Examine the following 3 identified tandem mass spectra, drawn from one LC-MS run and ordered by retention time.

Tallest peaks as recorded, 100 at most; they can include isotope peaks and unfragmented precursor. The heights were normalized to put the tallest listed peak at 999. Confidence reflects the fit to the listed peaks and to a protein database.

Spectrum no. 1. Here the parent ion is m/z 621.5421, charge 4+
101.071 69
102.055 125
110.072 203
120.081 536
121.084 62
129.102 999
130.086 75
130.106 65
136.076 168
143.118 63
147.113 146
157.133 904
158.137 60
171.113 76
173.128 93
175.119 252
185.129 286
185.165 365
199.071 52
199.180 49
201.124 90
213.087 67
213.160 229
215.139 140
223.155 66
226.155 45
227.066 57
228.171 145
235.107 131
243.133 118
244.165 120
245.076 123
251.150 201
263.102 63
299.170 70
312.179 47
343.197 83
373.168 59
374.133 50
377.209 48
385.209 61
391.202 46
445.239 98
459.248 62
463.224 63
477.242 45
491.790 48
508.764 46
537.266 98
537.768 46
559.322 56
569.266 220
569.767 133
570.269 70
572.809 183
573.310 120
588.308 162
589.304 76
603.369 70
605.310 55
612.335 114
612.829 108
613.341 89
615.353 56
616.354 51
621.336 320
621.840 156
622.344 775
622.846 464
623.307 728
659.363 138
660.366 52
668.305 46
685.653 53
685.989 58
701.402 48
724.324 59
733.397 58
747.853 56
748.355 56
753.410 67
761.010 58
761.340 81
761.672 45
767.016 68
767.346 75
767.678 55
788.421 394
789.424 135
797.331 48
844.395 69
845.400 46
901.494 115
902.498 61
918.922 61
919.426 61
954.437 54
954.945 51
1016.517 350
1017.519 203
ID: ALEDFADNIKNDPDKEYNM(ox)PK - almost certain
Theoretical neutral mass: 2482.1322 Da
Observed mass: 2482.139 Da
What each peak is: 129.10 y1-18; 157.13 a2; 120.08 imm F; 185.13 b2; 569.27 y9^2+; 136.08 imm Y; 147.11 y1; 569.77 y9^2+ isotope; 102.06 imm E; 244.17 y2; 537.27 y9-64^2+; 767.35 y19^3+ isotope; 130.09 y1-17; 570.27 y9^2+ 2nd isotope; 767.02 y19^3+; 130.11 y1-18 isotope; 463.22 y7^2+; 121.08 imm F isotope; 919.43 y15^2+ isotope; 918.92 y15^2+; 158.14 a2 isotope; 373.17 int(DKE); 685.99 y17^3+ isotope; 747.85 y12^2+; 748.36 y12^2+ isotope; 767.68 y19^3+ 2nd isotope; 954.44 y16^2+; 685.65 y17^3+; 954.95 y16^2+ isotope; 668.31 y5; 391.20 y3; 537.77 y9-64^2+ isotope; 226.16 y2-18

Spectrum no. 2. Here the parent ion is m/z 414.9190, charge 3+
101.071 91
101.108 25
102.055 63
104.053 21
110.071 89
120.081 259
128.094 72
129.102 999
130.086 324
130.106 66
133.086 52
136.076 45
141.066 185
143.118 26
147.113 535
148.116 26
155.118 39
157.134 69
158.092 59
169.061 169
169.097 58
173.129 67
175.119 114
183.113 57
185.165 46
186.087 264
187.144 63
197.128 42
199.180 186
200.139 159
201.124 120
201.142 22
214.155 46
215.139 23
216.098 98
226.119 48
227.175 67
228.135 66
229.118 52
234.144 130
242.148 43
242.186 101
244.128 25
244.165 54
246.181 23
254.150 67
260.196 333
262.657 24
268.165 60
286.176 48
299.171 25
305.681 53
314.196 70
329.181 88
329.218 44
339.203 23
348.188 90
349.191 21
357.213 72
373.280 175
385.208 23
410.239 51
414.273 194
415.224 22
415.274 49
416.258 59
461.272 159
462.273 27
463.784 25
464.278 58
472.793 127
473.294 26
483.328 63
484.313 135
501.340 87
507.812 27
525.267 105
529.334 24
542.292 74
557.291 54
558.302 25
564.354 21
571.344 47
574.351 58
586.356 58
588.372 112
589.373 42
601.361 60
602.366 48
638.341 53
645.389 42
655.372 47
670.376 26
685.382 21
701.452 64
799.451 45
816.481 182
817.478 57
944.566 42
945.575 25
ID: ANIKDLSQILK - almost certain
Theoretical neutral mass: 1241.7343 Da
Observed mass: 1241.735 Da
What each peak is: 129.10 y1-18; 147.11 y1; 260.20 y2; 130.09 y1-17; 186.09 b2; 816.48 y7; 373.28 y3; 169.06 b2-17; 484.31 y4-17; 472.79 y8^2+; 588.37 y5; 525.27 b5-17; 242.19 y2-18; 101.07 imm Q; 329.18 int(LSQ); 501.34 y4; 542.29 b5; 357.21 int(IKD); 130.11 y1-18 isotope; 701.45 y6; 187.14 y3^2+; 483.33 y4-18; 158.09 a2; 464.28 y8-17^2+; 586.36 y10^2+; 817.48 y7 isotope; 410.24 b4-17; 286.18 y5-17^2+; 571.34 y5-17; 655.37 b6; 799.45 y7-17; 589.37 y5 isotope; 944.57 y8; 473.29 y8^2+ isotope; 148.12 y1 isotope; 945.58 y8 isotope; 101.11 imm K; 463.78 y8-18^2+; 299.17 b3; 529.33 y9^2+

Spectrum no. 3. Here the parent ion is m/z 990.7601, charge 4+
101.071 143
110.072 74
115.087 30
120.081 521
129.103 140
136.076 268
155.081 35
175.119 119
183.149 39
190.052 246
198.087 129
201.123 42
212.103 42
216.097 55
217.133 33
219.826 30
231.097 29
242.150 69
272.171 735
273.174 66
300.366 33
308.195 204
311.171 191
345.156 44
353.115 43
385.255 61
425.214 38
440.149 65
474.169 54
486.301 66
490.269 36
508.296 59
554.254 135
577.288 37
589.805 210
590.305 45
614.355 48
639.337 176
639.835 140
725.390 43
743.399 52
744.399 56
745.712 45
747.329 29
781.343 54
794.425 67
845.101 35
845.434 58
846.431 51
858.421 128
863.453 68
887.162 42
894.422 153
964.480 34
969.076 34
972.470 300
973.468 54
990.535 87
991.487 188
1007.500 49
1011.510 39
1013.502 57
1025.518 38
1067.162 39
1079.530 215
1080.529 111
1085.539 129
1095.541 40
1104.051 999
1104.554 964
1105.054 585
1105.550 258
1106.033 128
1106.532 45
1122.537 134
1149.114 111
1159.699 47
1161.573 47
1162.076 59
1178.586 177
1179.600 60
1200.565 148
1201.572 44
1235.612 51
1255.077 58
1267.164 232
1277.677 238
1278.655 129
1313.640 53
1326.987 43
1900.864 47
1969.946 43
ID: GPVGNEPLVTDVVLQSFPPLPSC(cam)EILDINDEQTLPR isolated at M+1 - highly likely
Theoretical neutral mass: 3958.0034 Da
Observed mass: 3959.011 Da (M+1 peak)
What each peak is: 1104.05 y19^2+; 1104.55 y19^2+ isotope; 272.17 y2; 1105.05 y19^2+ 2nd isotope; 120.08 imm F; 972.47 y8; 1105.55 y19^2+ 3rd isotope; 1277.68 b13; 1079.53 b11; 308.20 int(PPL); 311.17 b4; 1178.59 b12; 1200.57 y10; 101.07 imm Q; 554.25 b6; 1085.54 y9; 198.09 int(QS-18); 858.42 y7; 175.12 y1; 1080.53 b11 isotope; 242.15 int(LQ); 863.45 b9; 273.17 y2 isotope; 486.30 y4; 385.26 y3; 744.40 y6 isotope; 216.10 int(QS); 973.47 y8 isotope; 1313.64 y11; 743.40 y6; 614.36 y5; 1161.57 b12-17; 1201.57 y10 isotope; 725.39 y6-18; 201.12 int(VT); 1095.54 y19-17^2+; 425.21 b5; 155.08 b2

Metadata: Material from Homo sapiens was analysed. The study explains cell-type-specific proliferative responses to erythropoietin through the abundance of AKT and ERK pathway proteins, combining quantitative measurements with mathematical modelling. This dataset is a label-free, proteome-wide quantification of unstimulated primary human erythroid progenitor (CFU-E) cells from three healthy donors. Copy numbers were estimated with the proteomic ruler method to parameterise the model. Recorded for this sample: strain: primary erythroid progenitor (CFU-E) cells; material: whole cell lysate; clinical group: healthy donor; treatment: unstimulated, growth factor deprived; method: label-free LC-MS/MS, Q Exactive. Cleavage enzyme: trypsin. Peptide fragmentation: HCD.